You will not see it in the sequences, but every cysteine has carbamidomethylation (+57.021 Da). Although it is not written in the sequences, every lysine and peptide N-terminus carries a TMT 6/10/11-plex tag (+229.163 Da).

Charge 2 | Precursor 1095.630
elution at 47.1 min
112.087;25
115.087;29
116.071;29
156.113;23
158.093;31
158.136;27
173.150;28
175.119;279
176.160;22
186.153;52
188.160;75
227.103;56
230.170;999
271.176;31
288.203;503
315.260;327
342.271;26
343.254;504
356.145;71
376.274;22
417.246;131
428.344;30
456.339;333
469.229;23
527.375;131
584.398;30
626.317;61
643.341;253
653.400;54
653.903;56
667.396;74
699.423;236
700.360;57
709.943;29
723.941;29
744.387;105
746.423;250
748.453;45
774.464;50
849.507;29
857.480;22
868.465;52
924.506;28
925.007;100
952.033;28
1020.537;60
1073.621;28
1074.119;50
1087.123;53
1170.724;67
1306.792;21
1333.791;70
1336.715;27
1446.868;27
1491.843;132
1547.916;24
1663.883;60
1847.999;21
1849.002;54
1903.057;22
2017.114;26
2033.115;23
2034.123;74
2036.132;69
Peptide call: ILAGDKNYITPEELR
P(correct): 99%
Calculated monoisotopic mass: 2189.2462 Da; Explained intensity: 83%; Cleavages seen: 12 of 14; Precursor neutral mass: 2189.245 Da
Matched peaks: 112.087 (R-NH3 immonium) | 158.093 (y1-NH3) | 175.119 (y1) | 227.103 (int. PE) | 230.170 (tag ion) | 271.176 (y2-NH3) | 288.203 (y2) | 315.260 (a1) | 343.254 (b1) | 356.145 (int. PEE) | 417.246 (y3) | 428.344 (a2) | 456.339 (b2) | 469.229 (int. PEEL) | 527.375 (b3) | 584.398 (b4) | 626.317 (y5-NH3) | 643.341 (y5) | 667.396 (b8^2) | 699.423 (b5) | 723.941 (b9^2) | 744.387 (y6) | 746.423 (y10^2) | 748.453 (int. KNYI) | 774.464 (b10^2) | 857.480 (y7) | 924.506 (y14^2) | 952.033 (b13^2) | 1020.537 (y8) | 1087.123 (precursor-NH3^2) | 1170.724 (b7) | 1333.791 (b8) | 1446.868 (b9) | 1491.843 (y10) | 1547.916 (b10) | 1663.883 (y12) | 1847.999 (y14) | 1903.057 (b13)

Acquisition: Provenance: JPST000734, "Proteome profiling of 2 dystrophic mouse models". The sample comes from Mus musculus. Peptides were produced with trypsin as the protease. Peptides were fragmented with HCD and the spectra were recorded on Q Exactive.